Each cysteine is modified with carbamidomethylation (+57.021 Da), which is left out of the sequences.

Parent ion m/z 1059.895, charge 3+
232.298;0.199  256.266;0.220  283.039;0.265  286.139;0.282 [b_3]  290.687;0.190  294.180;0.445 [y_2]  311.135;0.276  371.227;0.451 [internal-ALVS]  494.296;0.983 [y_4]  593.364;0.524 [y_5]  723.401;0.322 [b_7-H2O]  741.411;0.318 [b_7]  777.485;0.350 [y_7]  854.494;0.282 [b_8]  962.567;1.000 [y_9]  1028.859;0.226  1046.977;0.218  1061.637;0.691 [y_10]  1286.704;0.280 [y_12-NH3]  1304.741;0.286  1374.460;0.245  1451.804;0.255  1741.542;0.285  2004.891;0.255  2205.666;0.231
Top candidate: VADILTQLLQTDDTAEFNQVNAALVSIFK
Match probability: 0.90
Elemental formula: C142H229N35O47
Theoretical neutral mass: 3176.6605 Da
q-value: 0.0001
Protein: Apoptosis inhibitor 5 (API5, A0A671XXL9)
Residues: 100-128
Precursor neutral mass: 3176.663 Da

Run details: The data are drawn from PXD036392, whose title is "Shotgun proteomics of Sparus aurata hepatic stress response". The sample originates from Sparus aurata. Sample details: material: liver; trial: overcrowding; time: 54 days. Cleaved with trypsin. The instrument used was Q Exactive.